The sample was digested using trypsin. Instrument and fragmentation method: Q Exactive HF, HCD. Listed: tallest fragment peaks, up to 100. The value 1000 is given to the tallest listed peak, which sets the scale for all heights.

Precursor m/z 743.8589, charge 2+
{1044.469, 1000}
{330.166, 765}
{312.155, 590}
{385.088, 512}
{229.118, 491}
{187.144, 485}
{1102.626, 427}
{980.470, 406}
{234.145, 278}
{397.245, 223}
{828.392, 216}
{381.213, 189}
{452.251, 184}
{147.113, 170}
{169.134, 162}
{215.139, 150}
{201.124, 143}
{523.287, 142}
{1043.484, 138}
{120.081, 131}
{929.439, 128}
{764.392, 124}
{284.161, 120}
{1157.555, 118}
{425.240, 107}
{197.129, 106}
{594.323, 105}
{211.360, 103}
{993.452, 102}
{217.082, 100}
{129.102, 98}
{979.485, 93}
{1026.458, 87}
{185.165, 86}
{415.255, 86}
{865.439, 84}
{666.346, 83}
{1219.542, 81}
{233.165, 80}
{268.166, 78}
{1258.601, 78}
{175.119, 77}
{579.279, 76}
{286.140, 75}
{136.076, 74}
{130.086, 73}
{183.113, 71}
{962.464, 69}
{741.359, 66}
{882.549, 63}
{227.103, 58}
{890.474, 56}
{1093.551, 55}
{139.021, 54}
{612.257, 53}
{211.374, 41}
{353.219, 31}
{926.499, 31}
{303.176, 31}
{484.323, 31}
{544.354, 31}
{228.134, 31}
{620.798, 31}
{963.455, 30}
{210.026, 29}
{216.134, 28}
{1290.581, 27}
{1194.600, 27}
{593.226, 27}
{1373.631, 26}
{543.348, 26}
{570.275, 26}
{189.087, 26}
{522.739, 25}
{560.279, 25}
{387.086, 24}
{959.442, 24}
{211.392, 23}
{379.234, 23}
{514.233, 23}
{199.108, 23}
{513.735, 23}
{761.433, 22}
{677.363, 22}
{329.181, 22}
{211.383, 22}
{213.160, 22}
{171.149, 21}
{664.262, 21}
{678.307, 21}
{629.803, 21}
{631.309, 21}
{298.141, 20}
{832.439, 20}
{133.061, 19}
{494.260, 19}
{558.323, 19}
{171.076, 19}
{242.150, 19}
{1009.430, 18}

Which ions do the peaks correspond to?
147.113: y1, 234.145: y2, 381.213: y3, 452.251: y4, 523.287: y5, 594.323: y6, 741.359: y7, 828.392: y8, 929.439: y9, 1044.469: y10, 522.739: y10²⁺, 1157.555: y11, 579.279: y11²⁺, 1258.601: y12, 629.803: y12²⁺, 1373.631: y13, 229.118: b2, 330.166: b3, 129.102: y1-H2O, 130.086: y1-NH3, 216.134: y2-H2O, 677.363: y7-CH4SO, 764.392: y8-CH4SO, 865.439: y9-CH4SO, 980.470: y10-CH4SO, 1026.458: y10-H2O, 513.735: y10-H2O²⁺, 1093.551: y11-CH4SO, 570.275: y11-H2O²⁺, 1194.600: y12-CH4SO, 620.798: y12-H2O²⁺, 678.307: y13-H2O²⁺, 312.155: b3-H2O, 425.240: b4-H2O, 201.124: a2, 171.076: int TS-H2O, 187.144: int TI-CO, 189.087: int TS, 197.129: int TI-H2O, 215.139: int TI, 217.082: int DT, 120.081: F immonium, 514.233: y10-H2O²⁺ isotope

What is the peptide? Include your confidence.
LDTIN(deam)TSM(ox)AAAFSK
Confidence: 99%
Next best: none close